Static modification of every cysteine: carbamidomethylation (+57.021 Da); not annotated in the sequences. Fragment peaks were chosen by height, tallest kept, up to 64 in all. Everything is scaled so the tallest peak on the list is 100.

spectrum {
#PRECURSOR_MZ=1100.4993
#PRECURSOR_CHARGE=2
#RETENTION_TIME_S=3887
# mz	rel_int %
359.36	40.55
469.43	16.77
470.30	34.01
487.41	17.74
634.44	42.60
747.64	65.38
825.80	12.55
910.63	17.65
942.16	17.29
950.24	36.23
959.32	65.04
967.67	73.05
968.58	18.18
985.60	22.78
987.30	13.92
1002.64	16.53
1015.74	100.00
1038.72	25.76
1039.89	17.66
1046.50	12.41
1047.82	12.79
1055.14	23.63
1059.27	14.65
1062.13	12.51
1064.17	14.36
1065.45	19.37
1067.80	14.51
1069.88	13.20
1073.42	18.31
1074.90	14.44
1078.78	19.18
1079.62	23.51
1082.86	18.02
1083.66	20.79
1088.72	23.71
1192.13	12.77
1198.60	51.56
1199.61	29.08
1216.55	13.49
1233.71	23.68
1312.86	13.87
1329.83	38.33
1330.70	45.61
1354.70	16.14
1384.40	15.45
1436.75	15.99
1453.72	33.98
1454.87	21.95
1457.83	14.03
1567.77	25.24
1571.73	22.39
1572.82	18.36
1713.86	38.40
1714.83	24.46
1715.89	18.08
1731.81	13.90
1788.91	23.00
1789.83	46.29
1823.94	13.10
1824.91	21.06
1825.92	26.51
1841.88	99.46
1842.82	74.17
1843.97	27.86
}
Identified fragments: 1015.74 -> y17++; 1841.88 -> b16; 1842.82 -> b16 iso1; 967.67 -> y8; 747.64 -> y6; 959.32 -> y16++; 1198.60 -> y10; 634.44 -> y5; 359.36 -> y3; 1713.86 -> b15; 1329.83 -> y11; 950.24 -> y16-H2O++; 1453.72 -> b13; 1199.61 -> y10 iso1; 1825.92 -> b16-NH3 iso1; 1038.72 -> y9; 1233.71 -> b11; 1788.91 -> y15; 985.60 -> b9-NH3; 1571.73 -> y13; 1454.87 -> b13 iso1; 1824.91 -> b16-NH3; 1572.82 -> y13 iso1; 968.58 -> y8 iso1; 487.41 -> y4; 1039.89 -> y9 iso1; 910.63 -> y7; 469.43 -> b5; 1002.64 -> b9; 1436.75 -> b13-NH3; 1457.83 -> y12; 1731.81 -> y14; 1216.55 -> b11-NH3; 1823.94 -> b16-H2O
Peptide candidates:
1. GILQGCNQMCAGYLFQPDK (confidence 99%)
Formula: C94H146N26O29S3
Calculated monoisotopic mass: 2198.9911 Da
Cleavages seen: 15 of 18
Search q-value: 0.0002
Protein: Glutamate decarboxylase 1 (Gad1, P48318)
Position in protein: 421-439
Taxon: Mus musculus

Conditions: Sample: Mus musculus. Sample details: run type: fraction series; material: brain; extract: whole proteome, in-gel tryptic digest; fraction: 7. Protein digestion was performed with trypsin. Instrument: LTQ Orbitrap (fragmentation by CID). The fragment scans are low resolution (about ±0.5 m/z).